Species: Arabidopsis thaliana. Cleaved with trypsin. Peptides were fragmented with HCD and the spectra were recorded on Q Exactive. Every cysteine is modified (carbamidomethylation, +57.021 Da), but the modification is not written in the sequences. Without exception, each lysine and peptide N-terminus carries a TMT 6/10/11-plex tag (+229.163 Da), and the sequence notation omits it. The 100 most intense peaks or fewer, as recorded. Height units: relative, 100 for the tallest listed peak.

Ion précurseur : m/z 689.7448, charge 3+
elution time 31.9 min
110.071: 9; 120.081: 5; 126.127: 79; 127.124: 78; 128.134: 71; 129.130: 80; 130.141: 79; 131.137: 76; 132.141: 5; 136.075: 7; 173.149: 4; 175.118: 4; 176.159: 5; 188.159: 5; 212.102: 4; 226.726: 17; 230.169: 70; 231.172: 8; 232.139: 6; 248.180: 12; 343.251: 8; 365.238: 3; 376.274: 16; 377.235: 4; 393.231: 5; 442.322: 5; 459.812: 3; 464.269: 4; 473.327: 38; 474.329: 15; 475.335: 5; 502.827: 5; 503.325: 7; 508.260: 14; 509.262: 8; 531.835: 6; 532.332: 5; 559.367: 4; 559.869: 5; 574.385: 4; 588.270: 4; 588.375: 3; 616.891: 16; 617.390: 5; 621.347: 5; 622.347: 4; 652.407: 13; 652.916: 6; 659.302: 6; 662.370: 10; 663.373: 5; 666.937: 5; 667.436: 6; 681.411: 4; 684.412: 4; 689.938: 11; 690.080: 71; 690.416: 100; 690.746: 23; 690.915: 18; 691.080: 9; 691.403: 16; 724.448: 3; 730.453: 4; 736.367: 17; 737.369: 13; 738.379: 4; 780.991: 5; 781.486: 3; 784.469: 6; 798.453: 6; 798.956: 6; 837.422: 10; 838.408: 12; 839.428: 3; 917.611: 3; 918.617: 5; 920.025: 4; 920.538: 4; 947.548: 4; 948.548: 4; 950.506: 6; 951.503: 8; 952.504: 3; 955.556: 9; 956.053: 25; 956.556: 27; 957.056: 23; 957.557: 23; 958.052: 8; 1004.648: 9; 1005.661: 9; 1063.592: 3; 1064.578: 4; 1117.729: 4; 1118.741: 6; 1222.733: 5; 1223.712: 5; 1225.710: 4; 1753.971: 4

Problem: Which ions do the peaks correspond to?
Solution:
376.274,y1 +K
473.327,y2 +P
917.611,y4 +SK
1004.648,y5 +S
502.827,y5^2+
1117.729,y6 +I
559.367,y6^2+
393.231,b1 +Y
508.260,b2 +D
621.347,b3 +L
736.367,b4 +N[+0.9840]
837.422,b5 +T
950.506,b6 +I
1063.592,b7 +I
365.238,a1
532.332,internal SSK
136.075,immonium Y
230.169,cleaved tag
126.127,reporter
127.124,reporter
128.134,reporter
129.130,reporter
130.141,reporter
131.137,reporter
132.141,reporter isotope
231.172,cleaved tag isotope
474.329,y2 isotope
475.335,y2 2nd isotope
509.262,b2 isotope
559.869,y6^2+ isotope
622.347,b3 isotope
737.369,b4 isotope
738.379,b4 2nd isotope
1005.661,y5 isotope
1064.578,b7 isotope

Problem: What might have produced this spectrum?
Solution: YDLN[+0.9840]TIISSKPK
Probability correct: 0.99

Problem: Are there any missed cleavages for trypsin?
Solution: No site was missed.

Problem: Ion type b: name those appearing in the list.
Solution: b1, b2, b3, b4, b5, b6 and b7.